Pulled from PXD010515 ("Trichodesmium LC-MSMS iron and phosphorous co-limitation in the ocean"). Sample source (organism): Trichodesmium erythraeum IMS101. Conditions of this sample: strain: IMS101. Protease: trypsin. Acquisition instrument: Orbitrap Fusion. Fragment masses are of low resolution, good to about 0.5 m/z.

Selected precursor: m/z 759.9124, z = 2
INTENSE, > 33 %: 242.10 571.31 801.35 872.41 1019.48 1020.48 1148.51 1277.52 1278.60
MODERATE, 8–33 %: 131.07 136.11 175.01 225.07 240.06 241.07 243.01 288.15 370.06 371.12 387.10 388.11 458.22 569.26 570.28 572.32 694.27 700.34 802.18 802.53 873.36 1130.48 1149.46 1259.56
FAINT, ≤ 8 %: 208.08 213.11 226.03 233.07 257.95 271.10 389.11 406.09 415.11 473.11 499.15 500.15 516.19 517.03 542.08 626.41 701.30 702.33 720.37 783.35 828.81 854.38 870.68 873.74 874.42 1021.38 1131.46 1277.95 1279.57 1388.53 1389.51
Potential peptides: {"LQEEFATELAVLR": "very strong"}
Modified residues: none
Theoretical neutral mass: 1517.8090 Da
Precursor mass error: +0.8 ppm
Matched intensity: 71%
Backbone bonds with an ion: 11 of 12
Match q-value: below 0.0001
Protein match: Carbohydrate-selective porin OprB (Tery_0838, Q117S3)
Taxon: Trichodesmium erythraeum
Observed mass: 1517.810 Da
Residues the ladder does not order: L1-Q2
Explained peaks: 175.01 -> y(1) +R | 288.15 -> y(2) +L | 387.10 -> y(3) +V | 458.22 -> y(4) +A | 571.31 -> y(5) +L | 700.34 -> y(6) +E | 801.35 -> y(7) +T | 872.41 -> y(8) +A | 1019.48 -> y(9) +F | 1148.51 -> y(10) +E | 1277.52 -> y(11) +E | 242.10 -> b(2) +LQ | 371.12 -> b(3) +E | 500.15 -> b(4) +E | 271.10 -> y(2)-NH3 | 370.06 -> y(3)-NH3 | 783.35 -> y(7)-H2O | 854.38 -> y(8)-H2O | 1130.48 -> y(10)-H2O | 1259.56 -> y(11)-H2O | 1388.53 -> y(12)-NH3 | 694.27 -> y(12)-H2O++ | 225.07 -> b(2)-NH3 | 572.32 -> y(5) M+1 | 802.18 -> y(7) M+1 | 873.36 -> y(8) M+1 | 1020.48 -> y(9) M+1 | 1149.46 -> y(10) M+1 | 1389.51 -> y(12)-NH3 M+1